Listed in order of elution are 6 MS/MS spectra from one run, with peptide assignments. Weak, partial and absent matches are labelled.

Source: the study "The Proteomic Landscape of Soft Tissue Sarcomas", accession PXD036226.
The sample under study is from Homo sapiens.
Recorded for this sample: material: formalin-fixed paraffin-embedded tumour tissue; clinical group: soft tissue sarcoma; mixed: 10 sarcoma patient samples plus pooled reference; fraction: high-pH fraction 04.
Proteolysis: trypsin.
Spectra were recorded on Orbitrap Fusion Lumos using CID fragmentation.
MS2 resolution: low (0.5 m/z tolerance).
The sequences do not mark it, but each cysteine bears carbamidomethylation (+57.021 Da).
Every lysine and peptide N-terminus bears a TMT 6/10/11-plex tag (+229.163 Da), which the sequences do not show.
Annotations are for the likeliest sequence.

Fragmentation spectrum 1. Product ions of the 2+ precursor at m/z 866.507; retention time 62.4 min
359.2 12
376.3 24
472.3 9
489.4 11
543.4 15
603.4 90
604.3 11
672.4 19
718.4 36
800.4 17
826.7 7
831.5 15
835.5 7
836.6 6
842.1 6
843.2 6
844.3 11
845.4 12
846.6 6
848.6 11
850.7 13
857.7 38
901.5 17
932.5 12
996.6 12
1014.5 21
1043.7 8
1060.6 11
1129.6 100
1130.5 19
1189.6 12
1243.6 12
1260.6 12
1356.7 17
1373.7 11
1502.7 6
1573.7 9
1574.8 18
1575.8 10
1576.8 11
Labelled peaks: y1 at 376.3, y2 at 489.4, y3 at 603.4, y4 at 718.4, y5 at 831.5, y6 at 932.5, y7 at 1060.6, y8 at 1189.6, y9 at 1260.6, y10 at 1373.7, b1 at 359.2, b2 at 472.3, b3 at 543.4, b4 at 672.4, b5 at 800.4, b6 at 901.5, b7 at 1014.5, b8 at 1129.6, b9 at 1243.6, b10 at 1356.7, y7-NH3 at 1043.7, b7-H2O at 996.6, p-H2O^2 at 857.7, y3 iso1 at 604.3, b8 iso1 at 1130.5
Rank 1: ELAEQTLN[+0.9840]NIK
How sure: secure
Runners-up: none
Modifications: deamidation on N8
Matched intensity: 80%
Protein: ATP-dependent RNA helicase DDX1 (DDX1, Q92499)

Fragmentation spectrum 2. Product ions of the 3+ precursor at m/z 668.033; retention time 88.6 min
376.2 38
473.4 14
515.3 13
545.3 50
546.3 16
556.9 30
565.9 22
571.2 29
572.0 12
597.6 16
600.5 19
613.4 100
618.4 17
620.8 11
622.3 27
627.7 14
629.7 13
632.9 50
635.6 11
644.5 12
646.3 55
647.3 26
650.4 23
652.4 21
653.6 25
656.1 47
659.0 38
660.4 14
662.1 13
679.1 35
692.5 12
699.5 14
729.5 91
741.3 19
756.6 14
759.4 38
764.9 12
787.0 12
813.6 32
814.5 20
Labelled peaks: y5 at 545.3, y6 at 646.3, y7 at 759.4, y14^2 at 787.0, b8^2 at 565.9, b9^2 at 622.3, b10^2 at 679.1, b11^2 at 729.5, b8-H2O^2 at 556.9, b9-H2O^2 at 613.4, p-H2O^3 at 662.1, y5 iso1 at 546.3, y6 iso1 at 647.3
Rank 1: SLNN[+0.9840]QIETLLTPEGSR
How sure: uncertain
Runners-up: SLN[+0.9840]NQIETLLTPEGSR, outside chance; SLNNQ[+0.9840]IETLLTPEGSR, outside chance
Protein: Collagen alpha-2(I) chain (COL1A2, P08123)

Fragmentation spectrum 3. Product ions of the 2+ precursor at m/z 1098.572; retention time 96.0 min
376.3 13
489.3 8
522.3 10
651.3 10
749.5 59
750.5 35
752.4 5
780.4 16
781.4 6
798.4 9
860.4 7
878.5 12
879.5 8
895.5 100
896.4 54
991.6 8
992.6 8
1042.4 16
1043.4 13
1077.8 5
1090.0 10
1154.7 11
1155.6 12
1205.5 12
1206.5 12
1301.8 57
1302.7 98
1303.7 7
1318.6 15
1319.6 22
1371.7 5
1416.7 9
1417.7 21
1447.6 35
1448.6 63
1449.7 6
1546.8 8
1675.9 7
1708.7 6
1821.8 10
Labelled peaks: y1 at 376.3, y2 at 489.3, y4 at 749.5, y5 at 878.5, y6 at 991.6, y7 at 1154.7, y8 at 1301.8, y9 at 1416.7, b2 at 522.3, b3 at 651.3, b4 at 780.4, b5 at 895.5, b6 at 1042.4, b7 at 1205.5, b8 at 1318.6, b9 at 1447.6, y5-H2O at 860.4, a4 at 752.4, y4 iso1 at 750.5, b4 iso1 at 781.4, y5 iso1 at 879.5, b5 iso1 at 896.4, b6 iso1 at 1043.4
Rank 1: YEEEN[+0.9840]FYLEPYLK
How sure: secure
Runners-up: none
Modifications: deamidation on N5
Matched intensity: 62%
Protein: Cytochrome b-c1 complex subunit 7 (UQCRB, P14927)

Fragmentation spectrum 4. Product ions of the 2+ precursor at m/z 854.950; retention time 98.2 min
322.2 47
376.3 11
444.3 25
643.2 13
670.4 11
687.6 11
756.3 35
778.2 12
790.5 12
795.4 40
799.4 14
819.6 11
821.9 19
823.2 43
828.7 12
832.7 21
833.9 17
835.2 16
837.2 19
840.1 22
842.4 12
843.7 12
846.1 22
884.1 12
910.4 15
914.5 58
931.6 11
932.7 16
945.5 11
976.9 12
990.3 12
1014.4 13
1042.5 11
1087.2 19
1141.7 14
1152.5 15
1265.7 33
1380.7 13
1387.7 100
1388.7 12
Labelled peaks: y2 at 322.2, y6 at 795.4, y7 at 910.4, y9 at 1152.5, y10 at 1265.7, y11 at 1380.7, b2 at 444.3, b4 at 670.4, b5 at 799.4, b6 at 914.5, b7 at 1042.5, b8 at 1141.7, b10 at 1387.7, p-H2O^2 at 846.1, b10 iso1 at 1388.7
Rank 1: VDIIEN[+0.9840]QVMDFR
How sure: secure
Runners-up: none
Modifications: deamidation on N6
Matched intensity: 51%
Protein: Glutathione S-transferase Mu 3 (GSTM3, P21266)

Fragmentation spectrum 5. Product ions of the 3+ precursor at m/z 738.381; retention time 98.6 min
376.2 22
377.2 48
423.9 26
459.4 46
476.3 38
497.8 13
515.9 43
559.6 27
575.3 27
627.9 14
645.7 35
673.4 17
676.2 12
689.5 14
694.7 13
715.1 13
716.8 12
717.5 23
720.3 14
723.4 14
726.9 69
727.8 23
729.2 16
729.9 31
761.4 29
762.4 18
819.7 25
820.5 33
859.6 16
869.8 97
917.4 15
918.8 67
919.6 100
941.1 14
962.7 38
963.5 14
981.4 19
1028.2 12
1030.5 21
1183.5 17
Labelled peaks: y3 at 377.2, y4 at 476.3, y5 at 575.3, y6 at 761.4, y8 at 981.4, y10 at 1183.5, y13^2 at 720.3, b6^2 at 423.9, b7 at 917.4, b7^2 at 459.4, b8 at 1030.5, b8^2 at 515.9, b9^2 at 559.6, b11^2 at 645.7, b12^2 at 726.9, b14^2 at 869.8, b15^2 at 918.8, b16^2 at 962.7, y8-H2O at 963.5, y6 iso1 at 762.4
Rank 1: AYPDVAALSDGYWVVSN[+0.9840]R
How sure: probable
Runners-up: none
Modifications: deamidation on N17
Matched intensity: 62%
Protein: Tripeptidyl-peptidase 1 (TPP1, O14773)

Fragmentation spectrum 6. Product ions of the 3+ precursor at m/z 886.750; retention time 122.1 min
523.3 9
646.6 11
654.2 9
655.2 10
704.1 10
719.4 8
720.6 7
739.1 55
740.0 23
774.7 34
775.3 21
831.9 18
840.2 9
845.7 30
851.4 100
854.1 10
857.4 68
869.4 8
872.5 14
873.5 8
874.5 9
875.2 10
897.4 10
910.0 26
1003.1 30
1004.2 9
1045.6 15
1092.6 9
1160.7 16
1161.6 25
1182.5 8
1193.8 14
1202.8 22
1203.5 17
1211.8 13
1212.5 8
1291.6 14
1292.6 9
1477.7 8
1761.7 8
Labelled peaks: y6 at 654.2, y7 at 840.2, y8 at 897.4, b4 at 719.4, b6 at 1045.6, b7 at 1160.7, b8 at 1291.6, b8^2 at 646.6, b9^2 at 704.1, b10 at 1477.7, b10^2 at 739.1, b11^2 at 774.7, b12^2 at 831.9, b13 at 1761.7, b14^2 at 910.0, b15^2 at 1003.1, b19^2 at 1211.8, b13-H2O^2 at 872.5, b19-H2O^2 at 1202.8, y5-NH3 or b6^2 at 523.3, b8 iso1 at 1292.6
Rank 1: VYINYYDMN[+0.9840]AANVGWNN[+0.9840]STFA
How sure: outside chance
Runners-up: VYINYYDMN[+0.9840]AANVGWN[+0.9840]NSTFA, outside chance; VYINYYDMNAAN[+0.9840]VGWNN[+0.9840]STFA, outside chance; VYINYYDMNAAN[+0.9840]VGWN[+0.9840]NSTFA, outside chance